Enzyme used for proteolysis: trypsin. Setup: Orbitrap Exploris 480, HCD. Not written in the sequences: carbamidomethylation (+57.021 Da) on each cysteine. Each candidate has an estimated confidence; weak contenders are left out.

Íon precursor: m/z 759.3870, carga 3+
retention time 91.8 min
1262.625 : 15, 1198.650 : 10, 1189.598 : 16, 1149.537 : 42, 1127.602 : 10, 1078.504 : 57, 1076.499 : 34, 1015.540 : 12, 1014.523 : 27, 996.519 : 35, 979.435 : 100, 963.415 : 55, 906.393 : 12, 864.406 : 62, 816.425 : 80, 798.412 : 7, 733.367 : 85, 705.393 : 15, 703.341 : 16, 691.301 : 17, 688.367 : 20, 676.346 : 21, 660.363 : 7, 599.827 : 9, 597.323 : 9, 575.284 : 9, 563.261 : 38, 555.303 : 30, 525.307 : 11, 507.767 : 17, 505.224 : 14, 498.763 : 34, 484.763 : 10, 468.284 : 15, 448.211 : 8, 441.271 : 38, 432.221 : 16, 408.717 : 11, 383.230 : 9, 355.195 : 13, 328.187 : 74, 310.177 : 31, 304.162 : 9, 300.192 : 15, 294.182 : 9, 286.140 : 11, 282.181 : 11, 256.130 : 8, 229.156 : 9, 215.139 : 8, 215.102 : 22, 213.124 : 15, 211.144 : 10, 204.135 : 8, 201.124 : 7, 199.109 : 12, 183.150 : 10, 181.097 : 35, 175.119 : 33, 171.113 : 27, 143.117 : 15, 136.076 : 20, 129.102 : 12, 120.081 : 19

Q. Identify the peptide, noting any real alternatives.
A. IPSAVGYQPTLAVDMGLMQER
How sure: 98%

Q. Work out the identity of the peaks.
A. [(979.435, "y8"), (733.367, "y6"), (816.425, "b8"), (864.406, "y7"), (1078.504, "y9"), (1149.537, "y10"), (563.261, "y4"), (181.097, "PT-H2O internal"), (996.519, "b10-H2O"), (175.119, "y1"), (1014.523, "b10"), (171.113, "AV internal"), (215.102, "VD internal"), (676.346, "y5"), (136.076, "immonium Y"), (688.367, "b7"), (432.221, "y3"), (1262.625, "y11"), (143.117, "AV-CO internal"), (468.284, "b5"), (355.195, "PSAV internal"), (199.109, "PT internal"), (286.140, "AVD internal"), (525.307, "b6"), (1127.602, "b11"), (1198.650, "b12"), (183.150, "a2"), (211.144, "b2"), (304.162, "y2"), (575.284, "PSAVGY internal"), (597.323, "PTLAVD internal"), (383.230, "PTLA internal"), (215.139, "TL internal"), (256.130, "PSA internal"), (798.412, "b8-H2O")]

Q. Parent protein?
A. ATP synthase subunit beta (ATP2, A0ABP0BD72, Sporothrix eucalyptigena), residues 312 to 332; the same sequence is also encoded elsewhere (other genes: 1).

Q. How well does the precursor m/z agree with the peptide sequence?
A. The calculated m/z is 759.3853, so the error is +2.2 ppm.

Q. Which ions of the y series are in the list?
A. y1, y2, y3, y4, y5, y6, y7, y8, y9, y10 and y11.